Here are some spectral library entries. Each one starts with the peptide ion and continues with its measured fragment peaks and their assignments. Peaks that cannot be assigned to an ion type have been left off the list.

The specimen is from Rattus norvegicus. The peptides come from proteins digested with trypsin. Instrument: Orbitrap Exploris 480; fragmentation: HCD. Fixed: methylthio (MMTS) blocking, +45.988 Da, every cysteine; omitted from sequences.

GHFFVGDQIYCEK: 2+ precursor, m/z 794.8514
(195.088 100.0) = b2,(342.156 57.3) = b3,(1394.615 39.7) = y11,(1001.409 36.7) = y8
(1247.542 32.4) = y10,(1100.474 25.8) = y9,(167.093 23.4) = a2,(489.226 16.7) = b4
(136.076 16.0) = imm Y,(129.102 14.9) = y1-H2O,(425.152 14.1) = y3,(147.113 14.0) = y1
(120.081 11.0) = imm F,(276.156 11.0) = y2
Probability: 0.99